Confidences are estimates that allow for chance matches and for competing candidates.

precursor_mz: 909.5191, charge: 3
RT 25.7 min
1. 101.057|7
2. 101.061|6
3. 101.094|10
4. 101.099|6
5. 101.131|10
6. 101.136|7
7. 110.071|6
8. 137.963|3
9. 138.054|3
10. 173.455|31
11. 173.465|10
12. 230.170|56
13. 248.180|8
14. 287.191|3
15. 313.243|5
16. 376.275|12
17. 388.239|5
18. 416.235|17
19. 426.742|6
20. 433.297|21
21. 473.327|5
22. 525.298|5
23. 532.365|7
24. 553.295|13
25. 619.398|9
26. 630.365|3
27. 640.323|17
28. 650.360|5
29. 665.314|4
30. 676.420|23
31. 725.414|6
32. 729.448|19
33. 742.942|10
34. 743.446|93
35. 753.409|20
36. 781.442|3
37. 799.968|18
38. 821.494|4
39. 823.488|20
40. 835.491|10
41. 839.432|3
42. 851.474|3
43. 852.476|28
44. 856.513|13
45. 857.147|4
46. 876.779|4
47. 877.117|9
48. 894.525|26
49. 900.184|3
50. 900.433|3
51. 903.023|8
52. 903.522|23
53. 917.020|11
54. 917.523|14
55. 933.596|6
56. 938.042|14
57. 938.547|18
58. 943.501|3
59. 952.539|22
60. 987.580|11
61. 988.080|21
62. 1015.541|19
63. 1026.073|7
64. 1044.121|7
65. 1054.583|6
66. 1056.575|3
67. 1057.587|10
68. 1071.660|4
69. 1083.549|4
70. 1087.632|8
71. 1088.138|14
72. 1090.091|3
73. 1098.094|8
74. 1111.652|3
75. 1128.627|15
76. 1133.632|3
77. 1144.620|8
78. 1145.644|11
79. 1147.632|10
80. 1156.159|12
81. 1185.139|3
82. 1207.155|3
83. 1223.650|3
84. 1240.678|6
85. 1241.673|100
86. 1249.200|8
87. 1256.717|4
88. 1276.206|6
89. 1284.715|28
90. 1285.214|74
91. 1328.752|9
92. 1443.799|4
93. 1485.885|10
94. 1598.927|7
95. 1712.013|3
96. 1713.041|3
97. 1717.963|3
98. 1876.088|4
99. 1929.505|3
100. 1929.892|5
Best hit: [TMT6plex]-GEHSIVYLK[TMT6plex]PSYAFGSVGK[TMT6plex] - 0.99
Mods: a TMT 6/10/11-plex tag on the N-terminus, a TMT 6/10/11-plex tag on K9 and a TMT 6/10/11-plex tag on K19
Monoisotopic mass: 2725.5412 Da
Error: -2.1 ppm
Matched intensity: 67%
Bond coverage: 18 of 18
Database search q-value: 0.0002
Species: Homo sapiens
Measured neutral mass: 2725.535 Da
Order not fixed by the main ion series: none
Fragment ions: 376.275 y1 | 433.297 y2 | 532.365 y3 | 619.398 y4 | 676.420 y5 | 823.488 y6 | 894.525 y7 | 1057.587 y8 | 1144.620 y9 | 1241.673 y10 | 1598.927 y11 | 799.968 y11++ | 1712.013 y12 | 856.513 y12++ | 938.042 y13++ | 987.580 y14++ | 1044.121 y15++ | 1087.632 y16++ | 1156.159 y17++ | 287.191 b1 | 416.235 b2 | 553.295 b3 | 640.323 b4 | 753.409 b5 | 852.476 b6 | 426.742 b6++ | 1015.541 b7 | 1128.627 b8 | 1485.885 b9 | 743.446 b9++ | 835.491 b11++ | 917.020 b12++ | 952.539 b13++ | 1026.073 b14++ | 1054.583 b15++ | 1098.094 b16++ | 1147.632 b17++ | 1223.650 y10-H2O | 388.239 a2 | 525.298 a3 | 725.414 a5 | 903.522 precursor-H2O+++ | 110.071 immonium H | 230.170 whole tag | 917.523 b12++ isotope | 938.547 y13++ isotope | 988.080 y14++ isotope | 1088.138 y16++ isotope

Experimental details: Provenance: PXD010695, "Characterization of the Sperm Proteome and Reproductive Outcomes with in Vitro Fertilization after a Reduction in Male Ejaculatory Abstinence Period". The material is from Homo sapiens. Recorded for this sample: material: sperm from semen; clinical group: normal. Enzyme: trypsin. Measured on Orbitrap Fusion (HCD).